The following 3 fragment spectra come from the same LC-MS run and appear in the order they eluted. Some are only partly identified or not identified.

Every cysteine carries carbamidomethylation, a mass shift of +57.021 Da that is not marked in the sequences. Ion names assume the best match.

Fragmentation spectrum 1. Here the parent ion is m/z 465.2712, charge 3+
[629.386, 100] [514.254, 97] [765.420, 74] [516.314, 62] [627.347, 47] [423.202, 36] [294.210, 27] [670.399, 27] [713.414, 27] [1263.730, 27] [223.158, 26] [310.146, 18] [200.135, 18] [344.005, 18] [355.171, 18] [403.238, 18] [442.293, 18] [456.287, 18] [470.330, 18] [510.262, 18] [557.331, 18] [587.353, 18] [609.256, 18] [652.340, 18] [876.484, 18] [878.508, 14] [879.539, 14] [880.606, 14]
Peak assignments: none
Peptide call: no peptide assigned

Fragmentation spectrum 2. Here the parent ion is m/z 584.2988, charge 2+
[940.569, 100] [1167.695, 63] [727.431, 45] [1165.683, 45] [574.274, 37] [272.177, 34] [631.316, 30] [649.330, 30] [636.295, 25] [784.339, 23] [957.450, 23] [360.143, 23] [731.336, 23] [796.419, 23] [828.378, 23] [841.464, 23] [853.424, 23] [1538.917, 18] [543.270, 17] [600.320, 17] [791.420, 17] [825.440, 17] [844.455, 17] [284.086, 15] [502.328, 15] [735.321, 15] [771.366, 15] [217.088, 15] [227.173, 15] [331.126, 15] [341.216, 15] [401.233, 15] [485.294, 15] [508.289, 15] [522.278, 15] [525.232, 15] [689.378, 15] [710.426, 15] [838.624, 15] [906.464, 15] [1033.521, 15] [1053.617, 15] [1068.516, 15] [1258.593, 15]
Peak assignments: none
Peptide call: unidentified

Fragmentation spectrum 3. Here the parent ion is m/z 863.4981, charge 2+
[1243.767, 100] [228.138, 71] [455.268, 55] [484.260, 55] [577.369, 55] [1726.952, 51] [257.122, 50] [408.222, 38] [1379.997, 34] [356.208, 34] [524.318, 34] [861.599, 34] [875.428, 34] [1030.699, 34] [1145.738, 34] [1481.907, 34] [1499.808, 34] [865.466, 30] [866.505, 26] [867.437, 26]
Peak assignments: none
Peptide call: no peptide assigned

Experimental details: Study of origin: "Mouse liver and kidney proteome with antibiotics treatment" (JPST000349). Material from Mus musculus was analysed. The study asks how dysbiosis (altered gut flora, for example after antibiotic treatment) changes protein levels in mouse liver and kidney, focusing on drug-metabolizing enzymes and transporters relevant to pharmacokinetics. Liver and kidney membrane fractions (crude and plasma membrane), digested and analysed on a TripleTOF 5600 in information-dependent acquisition mode. The proteins underwent trypsin digestion. What were the spectra measured on? TripleTOF 5600.